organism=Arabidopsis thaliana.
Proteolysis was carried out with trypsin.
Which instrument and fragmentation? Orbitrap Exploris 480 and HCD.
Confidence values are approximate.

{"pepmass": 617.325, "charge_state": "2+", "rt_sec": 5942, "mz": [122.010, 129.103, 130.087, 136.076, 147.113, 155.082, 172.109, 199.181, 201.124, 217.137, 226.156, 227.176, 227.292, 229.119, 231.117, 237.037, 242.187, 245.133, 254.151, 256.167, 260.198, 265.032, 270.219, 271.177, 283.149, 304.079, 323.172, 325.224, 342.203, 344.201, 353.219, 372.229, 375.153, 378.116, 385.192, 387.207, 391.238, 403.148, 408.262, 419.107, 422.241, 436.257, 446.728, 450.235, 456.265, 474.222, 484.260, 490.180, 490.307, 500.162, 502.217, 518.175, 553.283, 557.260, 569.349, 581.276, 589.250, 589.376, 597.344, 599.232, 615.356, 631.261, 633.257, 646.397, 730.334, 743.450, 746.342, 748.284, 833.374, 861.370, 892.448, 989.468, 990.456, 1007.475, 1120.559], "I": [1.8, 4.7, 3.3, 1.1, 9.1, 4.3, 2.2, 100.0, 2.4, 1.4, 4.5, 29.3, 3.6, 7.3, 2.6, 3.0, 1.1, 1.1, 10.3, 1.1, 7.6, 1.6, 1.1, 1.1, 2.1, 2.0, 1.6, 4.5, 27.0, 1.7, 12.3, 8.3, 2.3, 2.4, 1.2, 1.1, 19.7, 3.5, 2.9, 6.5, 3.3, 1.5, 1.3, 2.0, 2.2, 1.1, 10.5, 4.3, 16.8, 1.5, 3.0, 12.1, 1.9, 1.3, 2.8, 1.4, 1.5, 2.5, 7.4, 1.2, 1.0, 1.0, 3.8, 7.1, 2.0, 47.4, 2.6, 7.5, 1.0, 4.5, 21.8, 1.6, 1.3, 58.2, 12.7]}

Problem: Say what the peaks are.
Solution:
m/z 147.11: y1
m/z 260.20: y2
m/z 391.24: y3
m/z 490.31: y4
m/z 589.38: y5
m/z 646.40: y6
m/z 743.45: y7
m/z 372.23: y7++
m/z 892.45: y8
m/z 446.73: y8++
m/z 1007.48: y9
m/z 1120.56: y10
m/z 227.18: b2
m/z 342.20: b3
m/z 129.10: y1-H2O
m/z 130.09: y1-NH3
m/z 242.19: y2-H2O
m/z 989.47: y9-H2O
m/z 990.46: y9-NH3
m/z 199.18: a2
m/z 155.08: int. PG
m/z 201.12: int. LD-CO
m/z 217.14: int. ML-CO
m/z 229.12: int. LD
m/z 231.12: int. VM
m/z 237.04: int. DC(+45.99)-CO
m/z 245.13: int. ML
m/z 254.15: int. PGV
m/z 256.17: int. GVV
m/z 265.03: int. DC(+45.99)
m/z 304.08: int. C(+45.99)PG
m/z 344.20: int. VML
m/z 353.22: int. PGVV
m/z 378.12: int. LDC(+45.99)
m/z 387.21: int. GVVM
m/z 403.15: int. C(+45.99)PGV
m/z 419.11: int. DC(+45.99)PG
m/z 484.26: int. PGVVM
m/z 597.34: int. PGVVML

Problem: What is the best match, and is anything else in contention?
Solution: {"LLDC(+45.99)PGVVMLK": "confident, 99%"}

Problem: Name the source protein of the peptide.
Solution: Guanine nucleotide-binding protein-like NSN1 (NSN1, Q9M8Z5), residues 302 to 312 (other genes whose proteins hold it: 3).

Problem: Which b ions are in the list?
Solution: b2 and b3.